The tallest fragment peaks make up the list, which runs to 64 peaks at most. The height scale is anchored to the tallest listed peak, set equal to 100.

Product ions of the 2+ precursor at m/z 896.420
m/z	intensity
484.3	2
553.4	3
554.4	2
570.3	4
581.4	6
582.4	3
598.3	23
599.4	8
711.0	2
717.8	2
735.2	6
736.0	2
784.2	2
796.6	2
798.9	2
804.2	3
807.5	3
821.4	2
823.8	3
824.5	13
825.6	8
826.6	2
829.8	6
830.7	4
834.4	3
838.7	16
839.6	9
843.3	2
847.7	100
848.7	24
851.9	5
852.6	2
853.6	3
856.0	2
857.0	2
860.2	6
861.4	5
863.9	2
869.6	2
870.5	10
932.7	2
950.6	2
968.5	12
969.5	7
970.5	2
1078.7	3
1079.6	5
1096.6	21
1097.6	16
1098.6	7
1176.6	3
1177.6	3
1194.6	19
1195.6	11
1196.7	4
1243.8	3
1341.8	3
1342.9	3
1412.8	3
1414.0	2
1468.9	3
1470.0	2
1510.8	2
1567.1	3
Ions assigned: y4 (484.3), y10 (968.5), y12 +PE (1194.6), y13 +F (1341.8), y14 +A (1412.8), b6 (598.3), b8 +PE (824.5), y10-H3PO4 (870.5), y12-H3PO4 (1096.6), y12-H2O (1176.6), y13-H3PO4 (1243.8), y16-H3PO4 (1468.9), b6-NH3 (581.4), b8-NH3 (807.5), prec-H3PO4++ (847.7), b6 isotope (599.4), b8 isotope (825.6), y10 isotope (969.5), y12 isotope (1195.6), y13 isotope (1342.9), y14 isotope (1414.0), y16-H3PO4 isotope (1470.0)
Candidates, best first:
* PQGPAFPEPGTATGS(+79.97)GIK | 0.75
* PQGPAFPEPGTAT(+79.97)GSGIK | 0.15
* PQGPAFPEPGT(+79.97)ATGSGIK | 0.05
The fragments leave the site open.
Protein: Docking protein 1 (DOK1, Q99704) | Position in protein: 425-442 | Protein's organism: Homo sapiens | Measured neutral mass: 1790.825 Da

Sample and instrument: Sample origin: Homo sapiens. Sample conditions: strain: HEK293 SHP2 knockout; material: cells; genotype: SHP2 C459S/D425A substrate-trapping mutant; treatment: EGF. Proteolysis: trypsin. Spectra were acquired by CID fragmentation; the instrument was LTQ Orbitrap Velos. Fragments were measured at unit resolution, so match them within 0.5 m/z.